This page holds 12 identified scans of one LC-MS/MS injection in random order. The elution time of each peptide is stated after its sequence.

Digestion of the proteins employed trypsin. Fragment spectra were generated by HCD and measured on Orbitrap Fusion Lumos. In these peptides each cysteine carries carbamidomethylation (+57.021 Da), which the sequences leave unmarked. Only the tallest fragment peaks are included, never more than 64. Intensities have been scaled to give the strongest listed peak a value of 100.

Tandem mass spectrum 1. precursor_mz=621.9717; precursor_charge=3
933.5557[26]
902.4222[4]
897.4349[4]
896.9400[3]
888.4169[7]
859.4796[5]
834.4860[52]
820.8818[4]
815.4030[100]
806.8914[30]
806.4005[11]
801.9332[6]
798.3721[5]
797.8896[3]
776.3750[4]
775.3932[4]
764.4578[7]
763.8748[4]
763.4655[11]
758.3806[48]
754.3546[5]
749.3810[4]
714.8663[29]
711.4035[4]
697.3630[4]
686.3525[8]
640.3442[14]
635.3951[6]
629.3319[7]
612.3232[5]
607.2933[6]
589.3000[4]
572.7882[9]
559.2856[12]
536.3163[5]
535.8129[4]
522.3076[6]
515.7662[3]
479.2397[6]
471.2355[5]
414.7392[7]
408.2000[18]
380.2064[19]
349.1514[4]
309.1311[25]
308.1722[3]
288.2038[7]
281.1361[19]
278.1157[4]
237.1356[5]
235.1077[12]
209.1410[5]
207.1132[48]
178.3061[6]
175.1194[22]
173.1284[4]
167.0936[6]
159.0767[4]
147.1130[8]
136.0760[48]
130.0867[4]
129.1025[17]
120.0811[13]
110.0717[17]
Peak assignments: 175.1194 (y1 +R) | 559.2856 (y5) | 414.7392 (y7 2+ +RI) | 515.7662 (y9 2+ +SD) | 572.7882 (y10 2+ +N) | 629.3319 (y11 2+ +L) | 686.3525 (y12 2+ +N) | 714.8663 (y13 2+ +G) | 758.3806 (y14 2+ +S) | 815.4030 (y15 2+ +N) | 896.9400 (y16 2+ +Y) | 235.1077 (b2 +AY) | 349.1514 (b3 +N) | 749.3810 (y14-H2O 2+) | 806.4005 (y15-H2O 2+) | 806.8914 (y15-NH3 2+) | 888.4169 (y16-NH3 2+) | 207.1132 (a2) | 159.0767 (int. GT) | 278.1157 (int. YN) | 136.0760 (imm Y) | 897.4349 (y16 2+ 13C)
Peptide candidates:
- AYNSGNLNSDRIPGTER, probability 99%
Another precursor seems to contribute: GGGHVAQIYAIR (2+, m/z 621.34): 288.2038 (y2) | 309.1311 (b4) | 408.2000 (b5) | 479.2397 (b6) | 522.3076 (y4) | 607.2933 (b7) | 834.4860 (y7) | 933.5557 (y8)
Eluted at 21.8 min

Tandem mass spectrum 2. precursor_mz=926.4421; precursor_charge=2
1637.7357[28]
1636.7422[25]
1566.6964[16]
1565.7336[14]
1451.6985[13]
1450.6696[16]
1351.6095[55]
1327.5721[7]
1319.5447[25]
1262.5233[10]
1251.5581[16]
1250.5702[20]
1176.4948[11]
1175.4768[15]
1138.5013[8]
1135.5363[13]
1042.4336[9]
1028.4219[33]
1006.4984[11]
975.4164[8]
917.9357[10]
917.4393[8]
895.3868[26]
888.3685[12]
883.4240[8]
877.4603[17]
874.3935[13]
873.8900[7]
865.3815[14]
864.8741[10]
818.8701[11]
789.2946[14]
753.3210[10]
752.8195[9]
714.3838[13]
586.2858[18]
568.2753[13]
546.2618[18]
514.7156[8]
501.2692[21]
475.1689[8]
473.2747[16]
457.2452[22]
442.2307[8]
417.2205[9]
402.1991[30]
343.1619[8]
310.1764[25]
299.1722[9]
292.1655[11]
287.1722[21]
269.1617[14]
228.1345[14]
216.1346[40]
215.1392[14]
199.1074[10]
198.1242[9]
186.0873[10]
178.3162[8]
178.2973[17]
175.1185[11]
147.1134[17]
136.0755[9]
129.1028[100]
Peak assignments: 147.1134 (y1 +K) | 310.1764 (y2 +Y) | 457.2452 (y3 +F) | 586.2858 (y4 +E) | 714.3838 (y5 +K) | 877.4603 (y6 +Y) | 1006.4984 (y7 +E) | 1135.5363 (y8 +E) | 568.2753 (y8 2+) | 1250.5702 (y9 +D) | 1351.6095 (y10 +T) | 1450.6696 (y11 +V) | 1636.7422 (y13 +AD) | 818.8701 (y13 2+) | 216.1346 (b2 +SK) | 287.1722 (b3 +A) | 402.1991 (b4 +D) | 501.2692 (b5 +V) | 975.4164 (b9) | 1138.5013 (b10 +Y) | 129.1028 (y1-H2O) | 292.1655 (y2-H2O) | 198.1242 (b2-H2O) | 199.1074 (b2-NH3) | 269.1617 (b3-H2O) | 473.2747 (a5) | 917.4393 (p-H2O 2+) | 917.9357 (p-NH3 2+) | 475.1689 (int. TDEE) | 136.0755 (imm Y) | 1637.7357 (y13 13C)
Peptide candidates:
- SKADVTDEEYKEFYK, probability 99%
Eluted at 25.9 min

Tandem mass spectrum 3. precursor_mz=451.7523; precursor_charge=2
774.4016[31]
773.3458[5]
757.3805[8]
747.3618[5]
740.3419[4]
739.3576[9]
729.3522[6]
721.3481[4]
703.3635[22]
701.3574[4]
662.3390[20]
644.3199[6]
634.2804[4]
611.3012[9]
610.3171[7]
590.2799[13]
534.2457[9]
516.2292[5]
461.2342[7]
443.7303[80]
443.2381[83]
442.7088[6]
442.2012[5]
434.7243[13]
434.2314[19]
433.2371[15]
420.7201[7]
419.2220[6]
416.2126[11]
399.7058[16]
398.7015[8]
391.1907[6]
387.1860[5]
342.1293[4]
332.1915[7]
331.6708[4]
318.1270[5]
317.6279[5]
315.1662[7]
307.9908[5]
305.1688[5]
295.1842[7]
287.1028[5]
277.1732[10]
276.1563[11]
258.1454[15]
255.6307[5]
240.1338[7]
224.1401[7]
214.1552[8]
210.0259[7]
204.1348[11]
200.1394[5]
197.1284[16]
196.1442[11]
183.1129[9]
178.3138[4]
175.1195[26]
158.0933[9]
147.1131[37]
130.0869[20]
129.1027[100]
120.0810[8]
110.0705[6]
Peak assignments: 147.1131 (y1 +K) | 204.1348 (y2 +G) | 332.1915 (y3 +Q) | 461.2342 (y4 +E) | 590.2799 (y5 +E) | 703.3635 (y6 +I) | 774.4016 (y7 +A) | 200.1394 (b2 +KA) | 129.1027 (y1-H2O) | 130.0869 (y1-NH3) | 315.1662 (y3-NH3) | 757.3805 (y7-NH3) | 183.1129 (b2-NH3) | 739.3576 (b7-NH3) | 443.2381 (p-NH3 2+)
Peptide candidates:
- KAIEEQGK, probability 99%
Eluted at 1.3 min

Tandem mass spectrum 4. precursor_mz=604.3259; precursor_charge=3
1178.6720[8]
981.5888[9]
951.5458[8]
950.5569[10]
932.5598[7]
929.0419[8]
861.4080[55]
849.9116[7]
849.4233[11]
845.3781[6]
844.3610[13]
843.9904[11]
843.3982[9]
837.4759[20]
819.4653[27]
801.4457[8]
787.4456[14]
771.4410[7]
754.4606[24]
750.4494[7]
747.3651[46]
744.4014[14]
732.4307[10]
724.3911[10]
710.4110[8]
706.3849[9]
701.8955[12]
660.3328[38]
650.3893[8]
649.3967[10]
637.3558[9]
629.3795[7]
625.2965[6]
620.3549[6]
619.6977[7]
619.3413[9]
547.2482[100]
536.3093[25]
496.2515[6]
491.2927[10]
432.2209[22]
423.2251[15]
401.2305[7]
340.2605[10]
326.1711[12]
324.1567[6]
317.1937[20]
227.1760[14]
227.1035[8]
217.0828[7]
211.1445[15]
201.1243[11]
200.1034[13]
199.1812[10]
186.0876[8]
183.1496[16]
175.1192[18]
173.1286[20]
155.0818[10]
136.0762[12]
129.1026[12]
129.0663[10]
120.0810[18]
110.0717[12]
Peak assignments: 175.1192 (y1 +R) | 317.1937 (y3 +AA) | 432.2209 (y4 +D) | 547.2482 (y5 +D) | 660.3328 (y6 +I) | 747.3651 (y7 +S) | 861.4080 (y8 +N) | 211.1445 (b2 +IP) | 536.3093 (b5 +PEV) | 649.3967 (b6 +L) | 837.4759 (b8 +TS) | 950.5569 (b9 +L) | 843.3982 (y8-H2O) | 732.4307 (b7-H2O) | 819.4653 (b8-H2O) | 183.1496 (a2) | 173.1286 (int. SL-CO) | 201.1243 (int. SL) | 227.1035 (int. PE) | 324.1567 (int. PPE) | 326.1711 (int. PEV) | 423.2251 (int. PPEV) | 637.3558 (int. PPEVLT)
Peptide candidates:
- IPPEVLTSLNSIDDAAR, probability 99%
Eluted at 53.7 min

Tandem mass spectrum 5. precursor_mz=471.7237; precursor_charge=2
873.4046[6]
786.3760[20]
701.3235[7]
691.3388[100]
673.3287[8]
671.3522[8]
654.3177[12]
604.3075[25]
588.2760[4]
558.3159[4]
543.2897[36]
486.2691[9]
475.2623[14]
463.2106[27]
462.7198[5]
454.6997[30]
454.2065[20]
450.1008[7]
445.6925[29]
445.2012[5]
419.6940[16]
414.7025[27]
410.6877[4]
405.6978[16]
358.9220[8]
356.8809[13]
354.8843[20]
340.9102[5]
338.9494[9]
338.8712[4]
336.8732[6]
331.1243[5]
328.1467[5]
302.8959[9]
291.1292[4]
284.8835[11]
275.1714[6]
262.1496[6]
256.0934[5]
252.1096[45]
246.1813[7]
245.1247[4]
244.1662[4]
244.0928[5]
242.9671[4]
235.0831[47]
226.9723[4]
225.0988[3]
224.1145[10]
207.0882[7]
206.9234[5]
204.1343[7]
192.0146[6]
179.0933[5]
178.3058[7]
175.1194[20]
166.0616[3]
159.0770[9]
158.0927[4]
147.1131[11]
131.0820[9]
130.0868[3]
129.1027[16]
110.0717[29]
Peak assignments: 175.1194 (y1 +R) | 262.1496 (y2 +S) | 475.2623 (y4 +NV) | 604.3075 (y5 +E) | 691.3388 (y6 +S) | 414.7025 (y7 2+ +H) | 252.1096 (b2 +NH) | 158.0927 (y1-NH3) | 245.1247 (y2-NH3) | 673.3287 (y6-H2O) | 405.6978 (y7-H2O 2+) | 235.0831 (b2-NH3) | 224.1145 (a2) | 462.7198 (p-H2O 2+) | 463.2106 (p-NH3 2+) | 207.0882 (int. HS-H2O) | 225.0988 (int. HS) | 244.0928 (int. EN) | 331.1243 (int. SEN) | 110.0717 (imm H)
Peptide candidates:
- NHSENVSR, probability 99%
Eluted at 2.2 min

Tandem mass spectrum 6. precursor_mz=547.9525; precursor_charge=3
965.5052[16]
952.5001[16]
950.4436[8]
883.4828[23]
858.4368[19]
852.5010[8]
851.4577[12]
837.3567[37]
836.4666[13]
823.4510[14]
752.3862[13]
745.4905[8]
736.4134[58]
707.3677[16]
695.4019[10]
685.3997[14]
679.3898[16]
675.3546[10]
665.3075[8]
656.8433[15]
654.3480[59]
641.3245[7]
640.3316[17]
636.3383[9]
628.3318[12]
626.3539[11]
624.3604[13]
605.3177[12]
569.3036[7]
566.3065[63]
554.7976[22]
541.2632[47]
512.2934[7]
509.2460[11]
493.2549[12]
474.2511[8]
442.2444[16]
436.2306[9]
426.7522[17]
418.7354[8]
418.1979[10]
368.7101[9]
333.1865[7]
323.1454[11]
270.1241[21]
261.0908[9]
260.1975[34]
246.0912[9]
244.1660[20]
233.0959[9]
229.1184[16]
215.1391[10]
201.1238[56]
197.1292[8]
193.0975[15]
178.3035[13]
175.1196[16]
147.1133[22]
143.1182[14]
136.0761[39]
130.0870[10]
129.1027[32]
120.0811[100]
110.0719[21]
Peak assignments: 175.1196 (y1 +R) | 624.3604 (y5) | 695.4019 (y6 +A) | 823.4510 (y7 +Q) | 952.5001 (y8 +E) | 554.7976 (y10 2+ +GV) | 628.3318 (y11 2+ +F) | 656.8433 (y12 2+ +G) | 707.3677 (y13 2+ +T) | 229.1184 (b2 +DL) | 201.1238 (a2) | 110.0719 (imm H) | 120.0811 (imm F)
Peptide candidates:
- DLTGFGVEQAHQALR, probability 99%
Eluted at 39.1 min

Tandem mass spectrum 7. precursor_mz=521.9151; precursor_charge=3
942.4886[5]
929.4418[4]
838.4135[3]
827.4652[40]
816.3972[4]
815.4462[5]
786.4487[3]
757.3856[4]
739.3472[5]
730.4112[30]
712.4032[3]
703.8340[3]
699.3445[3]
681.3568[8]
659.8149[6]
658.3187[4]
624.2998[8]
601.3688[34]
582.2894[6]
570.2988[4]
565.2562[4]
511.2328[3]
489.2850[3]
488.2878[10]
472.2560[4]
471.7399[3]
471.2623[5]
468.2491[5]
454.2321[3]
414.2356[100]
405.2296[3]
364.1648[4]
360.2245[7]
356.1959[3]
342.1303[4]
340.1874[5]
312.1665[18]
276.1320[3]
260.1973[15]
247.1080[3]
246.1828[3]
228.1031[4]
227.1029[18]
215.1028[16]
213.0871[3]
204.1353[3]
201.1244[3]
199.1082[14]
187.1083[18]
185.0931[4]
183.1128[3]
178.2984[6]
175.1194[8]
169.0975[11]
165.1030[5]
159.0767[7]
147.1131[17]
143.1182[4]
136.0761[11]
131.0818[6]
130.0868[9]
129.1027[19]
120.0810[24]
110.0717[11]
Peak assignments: 147.1131 (y1 +K) | 204.1353 (y2 +G) | 364.1648 (y3 +C) | 511.2328 (y4 +F) | 739.3472 (y6 +VE) | 838.4135 (y7 +V) | 624.2998 (y12 2+) | 659.8149 (y13 2+ +A) | 159.0767 (b2 +TG) | 129.1027 (y1-H2O) | 130.0868 (y1-NH3) | 187.1083 (y2-NH3) | 131.0818 (a2) | 110.0717 (imm H) | 120.0810 (imm F)
Peptide candidates:
- TGSAGGTGHVVEFCGK, probability 99%
Eluted at 18.0 min

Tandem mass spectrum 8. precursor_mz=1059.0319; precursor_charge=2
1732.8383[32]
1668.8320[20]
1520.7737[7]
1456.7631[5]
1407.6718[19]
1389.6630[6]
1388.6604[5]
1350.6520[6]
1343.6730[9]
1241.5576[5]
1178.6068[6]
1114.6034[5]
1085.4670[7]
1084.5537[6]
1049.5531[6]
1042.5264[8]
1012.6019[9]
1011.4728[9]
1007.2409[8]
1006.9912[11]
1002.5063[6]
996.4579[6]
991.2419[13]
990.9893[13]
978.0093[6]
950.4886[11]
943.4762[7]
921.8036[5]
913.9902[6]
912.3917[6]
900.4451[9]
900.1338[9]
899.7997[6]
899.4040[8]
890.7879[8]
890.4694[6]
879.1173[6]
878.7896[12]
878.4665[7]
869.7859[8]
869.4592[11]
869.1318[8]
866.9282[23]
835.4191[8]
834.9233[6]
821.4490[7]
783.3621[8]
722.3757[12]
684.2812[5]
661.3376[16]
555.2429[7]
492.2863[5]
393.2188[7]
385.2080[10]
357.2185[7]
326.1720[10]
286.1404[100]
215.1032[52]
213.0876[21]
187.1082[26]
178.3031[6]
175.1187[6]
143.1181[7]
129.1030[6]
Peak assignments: 393.2188 (y3 +M(ox)VK) | 492.2863 (y4 +V) | 722.3757 (y6 +TE) | 821.4490 (y7 +V) | 950.4886 (y8 +E) | 1049.5531 (y9 +V) | 1178.6068 (y10 +E) | 1350.6520 (y12 +GD) | 1407.6718 (y13 +G) | 1520.7737 (y14 +I) | 1732.8383 (y16 +PD) | 866.9282 (y16 2+) | 215.1032 (b2 +DV) | 286.1404 (b3 +A) | 385.2080 (b4 +V) | 129.1030 (y1-H2O) | 1114.6034 (y10-CH4SO) | 1343.6730 (y13-CH4SO) | 1389.6630 (y13-H2O) | 1456.7631 (y14-CH4SO) | 1668.8320 (y16-CH4SO) | 834.9233 (y16-CH4SO 2+) | 187.1082 (a2) | 213.0876 (int. PD) | 326.1720 (int. PDI) | 555.2429 (int. PDIGGD) | 835.4191 (y16-CH4SO 2+ 13C)
Peptide candidates:
- DVAVPDIGGDEVEVTEVM(ox)VK, probability 90%
Eluted at 48.9 min

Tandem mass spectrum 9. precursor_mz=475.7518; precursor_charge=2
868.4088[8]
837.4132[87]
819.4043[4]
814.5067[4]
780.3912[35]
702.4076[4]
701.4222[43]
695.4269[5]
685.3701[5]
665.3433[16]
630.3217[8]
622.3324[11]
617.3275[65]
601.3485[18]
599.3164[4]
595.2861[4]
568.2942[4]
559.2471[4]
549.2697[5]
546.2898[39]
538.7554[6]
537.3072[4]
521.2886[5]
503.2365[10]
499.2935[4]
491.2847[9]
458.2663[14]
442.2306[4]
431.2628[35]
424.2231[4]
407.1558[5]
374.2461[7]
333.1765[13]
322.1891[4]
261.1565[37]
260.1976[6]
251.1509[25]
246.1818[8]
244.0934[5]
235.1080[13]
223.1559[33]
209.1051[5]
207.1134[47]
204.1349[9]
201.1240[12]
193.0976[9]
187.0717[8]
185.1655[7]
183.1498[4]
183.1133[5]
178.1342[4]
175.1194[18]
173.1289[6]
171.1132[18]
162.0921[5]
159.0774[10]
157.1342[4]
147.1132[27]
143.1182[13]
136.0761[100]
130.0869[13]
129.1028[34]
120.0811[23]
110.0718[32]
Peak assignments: 147.1132 (y1 +K) | 204.1349 (y2 +G) | 261.1565 (y3 +G) | 431.2628 (y5 +GL) | 546.2898 (y6 +D) | 617.3275 (y7 +A) | 780.3912 (y8 +Y) | 837.4132 (y9 +G) | 171.1132 (b2 +LG) | 129.1028 (y1-H2O) | 130.0869 (y1-NH3) | 599.3164 (y7-H2O) | 819.4043 (y9-H2O) | 559.2471 (b6-H2O) | 143.1182 (a2) | 159.0774 (int. AD-CO) | 187.0717 (int. AD) | 207.1134 (int. YA-CO) | 235.1080 (int. YA) | 244.0934 (int. ADG) | 407.1558 (int. GYAD) | 136.0761 (imm Y)
Peptide candidates:
- LGYADGLGGK, probability 99%
Eluted at 23.0 min

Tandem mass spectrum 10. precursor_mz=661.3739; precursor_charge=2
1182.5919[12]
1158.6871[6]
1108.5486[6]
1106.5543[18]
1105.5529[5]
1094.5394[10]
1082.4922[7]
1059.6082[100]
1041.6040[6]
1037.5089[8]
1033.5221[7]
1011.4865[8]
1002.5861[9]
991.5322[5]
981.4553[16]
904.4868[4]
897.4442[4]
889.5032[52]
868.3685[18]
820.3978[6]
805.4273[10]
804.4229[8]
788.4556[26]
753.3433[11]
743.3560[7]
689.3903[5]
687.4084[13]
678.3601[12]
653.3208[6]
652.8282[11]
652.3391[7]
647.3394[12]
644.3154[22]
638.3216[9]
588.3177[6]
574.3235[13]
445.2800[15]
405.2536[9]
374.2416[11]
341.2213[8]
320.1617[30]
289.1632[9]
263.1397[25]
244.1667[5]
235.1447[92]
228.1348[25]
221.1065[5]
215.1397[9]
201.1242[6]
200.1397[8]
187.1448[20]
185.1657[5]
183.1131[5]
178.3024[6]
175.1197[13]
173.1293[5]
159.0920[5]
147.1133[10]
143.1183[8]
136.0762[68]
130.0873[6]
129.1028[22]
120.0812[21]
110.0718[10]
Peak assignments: 147.1133 (y1 +K) | 374.2416 (y4 +GGI) | 445.2800 (y5 +A) | 574.3235 (y6 +E) | 687.4084 (y7 +L) | 788.4556 (y8 +T) | 889.5032 (y9 +T) | 1002.5861 (y10 +L) | 1059.6082 (y11 +G) | 1158.6871 (y12 +V) | 263.1397 (b2 +YV) | 320.1617 (b3 +G) | 129.1028 (y1-H2O) | 130.0873 (y1-NH3) | 1041.6040 (y11-H2O) | 235.1447 (a2) | 187.1448 (int. LT-CO) | 215.1397 (int. LT) | 228.1348 (int. GGI) | 136.0762 (imm Y)
Peptide candidates:
- YVGLTTLEAGGIK, probability 99%
Eluted at 42.7 min

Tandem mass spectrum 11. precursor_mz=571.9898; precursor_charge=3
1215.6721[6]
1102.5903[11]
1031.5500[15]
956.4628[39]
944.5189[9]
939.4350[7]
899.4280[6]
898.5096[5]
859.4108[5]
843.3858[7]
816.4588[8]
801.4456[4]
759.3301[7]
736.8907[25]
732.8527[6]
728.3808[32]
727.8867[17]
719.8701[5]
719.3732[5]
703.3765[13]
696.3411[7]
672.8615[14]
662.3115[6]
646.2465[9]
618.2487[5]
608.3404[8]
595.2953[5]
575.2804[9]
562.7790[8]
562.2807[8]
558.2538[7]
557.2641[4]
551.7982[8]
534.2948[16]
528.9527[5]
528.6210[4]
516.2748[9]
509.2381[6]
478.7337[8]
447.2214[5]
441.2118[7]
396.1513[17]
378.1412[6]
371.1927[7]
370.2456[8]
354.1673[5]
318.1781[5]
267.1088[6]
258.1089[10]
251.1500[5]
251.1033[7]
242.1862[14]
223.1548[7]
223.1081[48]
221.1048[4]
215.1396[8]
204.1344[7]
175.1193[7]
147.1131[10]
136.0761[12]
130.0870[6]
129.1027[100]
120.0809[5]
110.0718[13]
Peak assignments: 147.1131 (y1 +K) | 204.1344 (y2 +G) | 318.1781 (y3 +N) | 447.2214 (y4 +E) | 575.2804 (y5 +Q) | 703.3765 (y6 +K) | 816.4588 (y7 +L) | 944.5189 (y9 +GA) | 1031.5500 (y10 +S) | 516.2748 (y10 2+) | 1102.5903 (y11 +A) | 551.7982 (y11 2+) | 1215.6721 (y12 +L) | 608.3404 (y12 2+) | 672.8615 (y13 2+ +E) | 736.8907 (y14 2+ +Q) | 534.2948 (y15 3+ +K) | 242.1862 (b2 +LK) | 370.2456 (b3 +Q) | 898.5096 (b9) | 129.1027 (y1-H2O) | 130.0870 (y1-NH3) | 557.2641 (y5-H2O) | 558.2538 (y5-NH3) | 727.8867 (y14-H2O 2+) | 728.3808 (y14-NH3 2+) | 371.1927 (int. QEL)
Peptide candidates:
- LKQELASGALKQENGK, probability 99%
Eluted at 15.6 min

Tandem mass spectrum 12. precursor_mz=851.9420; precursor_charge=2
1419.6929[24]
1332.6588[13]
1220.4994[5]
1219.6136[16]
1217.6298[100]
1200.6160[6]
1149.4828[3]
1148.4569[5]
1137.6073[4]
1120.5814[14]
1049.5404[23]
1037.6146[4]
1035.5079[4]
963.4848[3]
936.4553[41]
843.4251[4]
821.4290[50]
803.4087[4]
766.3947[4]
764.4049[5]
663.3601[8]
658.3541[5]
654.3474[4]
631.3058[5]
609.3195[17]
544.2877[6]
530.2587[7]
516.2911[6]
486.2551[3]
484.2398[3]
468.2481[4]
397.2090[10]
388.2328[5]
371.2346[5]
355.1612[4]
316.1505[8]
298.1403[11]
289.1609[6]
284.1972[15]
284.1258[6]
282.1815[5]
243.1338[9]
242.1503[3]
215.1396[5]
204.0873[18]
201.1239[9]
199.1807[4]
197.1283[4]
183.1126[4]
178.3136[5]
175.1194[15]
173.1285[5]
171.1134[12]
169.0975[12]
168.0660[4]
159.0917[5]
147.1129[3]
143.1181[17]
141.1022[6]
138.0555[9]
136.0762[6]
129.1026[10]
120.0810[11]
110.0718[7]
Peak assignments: 175.1194 (y1 +R) | 289.1609 (y2 +N) | 388.2328 (y3 +V) | 516.2911 (y4 +Q) | 663.3601 (y5 +F) | 764.4049 (y6 +T) | 821.4290 (y7 +G) | 936.4553 (y8 +D) | 1049.5404 (y9 +L) | 1120.5814 (y10 +A) | 1217.6298 (y11 +P) | 609.3195 (y11 2+) | 1332.6588 (y12 +D) | 1419.6929 (y13 +S) | 171.1134 (b2 +GL) | 284.1972 (b3 +I) | 486.2551 (b5 +SD) | 654.3474 (b7 +PA) | 468.2481 (b5-H2O) | 143.1181 (a2) | 843.4251 (p-NH3 2+) | 141.1022 (int. PA-CO) | 169.0975 (int. PA) | 173.1285 (int. IS-CO) | 183.1126 (int. IS-H2O) | 201.1239 (int. IS) | 282.1815 (int. PAL) | 284.1258 (int. DPA) | 298.1403 (int. ISD-H2O) | 316.1505 (int. ISD) | 397.2090 (int. DPAL) | 120.0810 (imm F)
Peptide candidates:
- GLISDPALDGTFQVNR, probability 99%
Eluted at 47.9 min